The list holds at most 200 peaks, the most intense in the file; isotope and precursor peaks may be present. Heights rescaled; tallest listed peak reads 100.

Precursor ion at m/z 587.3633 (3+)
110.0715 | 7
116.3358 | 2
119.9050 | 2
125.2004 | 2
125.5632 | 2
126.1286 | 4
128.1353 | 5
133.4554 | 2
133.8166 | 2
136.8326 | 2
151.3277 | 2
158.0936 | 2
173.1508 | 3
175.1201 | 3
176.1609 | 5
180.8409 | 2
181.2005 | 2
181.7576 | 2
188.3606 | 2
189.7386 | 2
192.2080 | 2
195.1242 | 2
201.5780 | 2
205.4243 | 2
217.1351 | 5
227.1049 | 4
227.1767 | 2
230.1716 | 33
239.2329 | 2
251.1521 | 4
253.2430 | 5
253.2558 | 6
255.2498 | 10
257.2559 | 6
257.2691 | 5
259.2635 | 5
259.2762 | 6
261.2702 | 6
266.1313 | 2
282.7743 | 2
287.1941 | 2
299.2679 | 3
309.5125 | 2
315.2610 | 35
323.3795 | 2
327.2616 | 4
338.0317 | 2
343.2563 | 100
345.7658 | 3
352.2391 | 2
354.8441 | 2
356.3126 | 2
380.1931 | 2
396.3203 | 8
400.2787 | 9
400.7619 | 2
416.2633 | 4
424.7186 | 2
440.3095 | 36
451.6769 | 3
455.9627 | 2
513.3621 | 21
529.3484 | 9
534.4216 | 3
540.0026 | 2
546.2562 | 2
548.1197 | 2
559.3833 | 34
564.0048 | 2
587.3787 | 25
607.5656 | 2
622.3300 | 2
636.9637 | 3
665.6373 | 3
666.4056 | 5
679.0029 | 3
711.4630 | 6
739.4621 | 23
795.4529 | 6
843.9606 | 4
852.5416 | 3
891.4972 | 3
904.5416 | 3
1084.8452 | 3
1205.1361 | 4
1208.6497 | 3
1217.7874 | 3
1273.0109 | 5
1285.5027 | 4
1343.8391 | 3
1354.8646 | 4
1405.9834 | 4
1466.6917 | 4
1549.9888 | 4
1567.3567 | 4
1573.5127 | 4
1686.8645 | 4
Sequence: [+229.1629]-GLLPEILEHLLGAR
Confidence: 99%
Elemental formula: C78[13C]4H139N20[15N]O21; Intensity explained: 23%; Cleavages seen: 10 of 13; Precursor neutral mass: 1759.068 Da
Peak labels:
* 110.0715 = Imm-H
* 126.1286 = reporter
* 128.1353 = reporter
* 158.0936 = y1-NH3
* 175.1201 = y1
* 230.1716 = tag ion
* 287.1941 = b1
* 400.2787 = b2
* 416.2633 = y4
* 513.3621 = b3
* 529.3484 = y5
* 666.4056 = y6
* 711.4630 = a5
* 739.4621 = b5
* 795.4529 = y7
* 852.5416 = b6

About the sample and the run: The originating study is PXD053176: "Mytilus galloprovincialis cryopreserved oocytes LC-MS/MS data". Sampled organism(s): Mytilus galloprovincialis. Recorded for this sample: material: oocytes; multiplexed conditions: seawater control, DMSO 1.5 M, ethylene glycol 1.5 M, each cryoprotectant with flash freezing or monitored slow freezing; fraction: 8. The proteins had been digested by trypsin. Spectrometer: LTQ Orbitrap Elite.